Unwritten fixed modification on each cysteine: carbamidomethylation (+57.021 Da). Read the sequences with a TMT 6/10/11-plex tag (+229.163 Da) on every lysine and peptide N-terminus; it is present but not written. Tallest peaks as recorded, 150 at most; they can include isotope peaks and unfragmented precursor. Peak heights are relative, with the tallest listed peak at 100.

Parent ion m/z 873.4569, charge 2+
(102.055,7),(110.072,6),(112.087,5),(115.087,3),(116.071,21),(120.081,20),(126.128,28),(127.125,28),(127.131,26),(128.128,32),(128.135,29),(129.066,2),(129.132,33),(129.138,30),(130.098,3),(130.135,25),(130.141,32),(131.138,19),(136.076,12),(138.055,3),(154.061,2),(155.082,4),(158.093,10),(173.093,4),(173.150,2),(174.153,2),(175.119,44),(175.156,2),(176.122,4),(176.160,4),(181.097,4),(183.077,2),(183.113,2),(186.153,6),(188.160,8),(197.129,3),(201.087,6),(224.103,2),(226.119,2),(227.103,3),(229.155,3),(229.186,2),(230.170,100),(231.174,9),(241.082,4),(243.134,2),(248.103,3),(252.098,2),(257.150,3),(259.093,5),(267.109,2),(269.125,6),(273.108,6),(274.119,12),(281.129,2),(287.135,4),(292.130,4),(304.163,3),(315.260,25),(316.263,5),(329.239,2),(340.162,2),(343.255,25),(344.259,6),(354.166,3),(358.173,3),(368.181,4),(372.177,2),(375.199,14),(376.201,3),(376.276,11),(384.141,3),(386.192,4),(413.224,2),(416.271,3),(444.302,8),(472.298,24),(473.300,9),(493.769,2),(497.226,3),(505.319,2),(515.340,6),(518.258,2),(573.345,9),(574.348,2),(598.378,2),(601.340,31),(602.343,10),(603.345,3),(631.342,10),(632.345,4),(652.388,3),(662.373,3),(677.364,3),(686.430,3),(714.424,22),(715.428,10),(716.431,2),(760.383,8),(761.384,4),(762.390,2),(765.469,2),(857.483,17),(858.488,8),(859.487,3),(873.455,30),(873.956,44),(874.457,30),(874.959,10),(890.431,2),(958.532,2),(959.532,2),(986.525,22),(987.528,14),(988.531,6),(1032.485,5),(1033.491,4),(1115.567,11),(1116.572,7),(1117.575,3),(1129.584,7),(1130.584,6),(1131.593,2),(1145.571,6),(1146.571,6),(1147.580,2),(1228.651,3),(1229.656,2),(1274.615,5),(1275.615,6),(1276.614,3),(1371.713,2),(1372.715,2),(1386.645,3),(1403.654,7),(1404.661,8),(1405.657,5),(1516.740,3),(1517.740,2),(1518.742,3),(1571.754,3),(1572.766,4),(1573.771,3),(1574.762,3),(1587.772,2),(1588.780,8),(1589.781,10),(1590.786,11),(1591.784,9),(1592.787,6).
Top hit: IEELE[Methyl]EEIE[Methyl]AER (tentative) / IEELE[Methyl]EELE[Methyl]AER (tentative)
The sequence fits with Ile and with Leu.
Precursor neutral mass: 1744.899 Da
Peaks accounted for, assuming the first: immonium E 102.06 | immonium R-NH3 112.09 | reporter 126.13 | reporter 127.13 | reporter 127.13 | reporter 128.13 | reporter 128.14 | reporter 129.13 | reporter 129.14 | reporter 130.14 | reporter 130.14 | reporter 131.14 | y1-NH3 158.09 | int(AE-CO) 173.09 | y1 175.12 | y1 isotope 176.12 | int(AE-H2O) 183.08 | int(AE) 201.09 | int(LE[Methyl]-CO) 229.16 | whole tag 230.17 | whole tag isotope 231.17 | int(EE-H2O) 241.08 | int(EL) 243.13 | int(LE[Methyl]) 257.15 | int(EE) 259.09 | int(E[Methyl]E) 273.11 | y2-NH3 287.14 | y2 304.16 | a1 315.26 | a1 isotope 316.26 | b1 343.26 | b1 isotope 344.26 | int(EEL-H2O) 354.17 | y3-NH3 358.17 | int(ELE[Methyl]-H2O) 368.18 | int(EEL) 372.18 | y3 375.20 | y3 isotope 376.20 | int(ELE[Methyl]) 386.19 | a2 444.30 | b2 472.30 | b2 isotope 473.30 | y4 518.26 | a3 573.35 | a3 isotope 574.35 | b3 601.34 | b3 isotope 602.34 | b3 2nd isotope 603.35 | y5 631.34 | y5 isotope 632.35 | a4 686.43 | b4 714.42 | b4 isotope 715.43 | b4 2nd isotope 716.43 | y6 760.38 | y6 isotope 761.38 | y6 2nd isotope 762.39 | b5 857.48 | b5 isotope 858.49 | b5 2nd isotope 859.49 | p 2+ 873.46 | p 2+ isotope 873.96 | p 2+ 2nd isotope 874.46 | p 2+ 3rd isotope 874.96 | a6 958.53 | a6 isotope 959.53 | b6 986.53 | b6 isotope 987.53 | b6 2nd isotope 988.53 | y8 1032.49 | y8 isotope 1033.49 | b7 1115.57 | b7 isotope 1116.57 | b7 2nd isotope 1117.58 | y9 1145.57 | y9 isotope 1146.57 | y9 2nd isotope 1147.58 | b8 1228.65 | b8 isotope 1229.66 | y10 1274.62 | y10 isotope 1275.62 | y10 2nd isotope 1276.61 | b9 1371.71 | b9 isotope 1372.72 | y11 1403.65 | y11 isotope 1404.66 | y11 2nd isotope 1405.66

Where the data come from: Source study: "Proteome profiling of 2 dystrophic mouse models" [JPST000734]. This sample is of Mus musculus origin. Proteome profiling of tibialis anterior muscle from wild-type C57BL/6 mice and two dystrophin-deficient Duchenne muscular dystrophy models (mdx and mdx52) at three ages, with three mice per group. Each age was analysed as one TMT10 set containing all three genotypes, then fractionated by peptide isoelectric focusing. Sample conditions: strain: C57BL/6 background; material: tibialis anterior muscle; health: mixed: healthy and Duchenne muscular dystrophy models; multiplexed genotypes: wild type, mdx, mdx52 (3 mice each); fraction: IEF fraction 18. The proteins had been digested by trypsin. The spectra come from Q Exactive, and fragmentation was by HCD.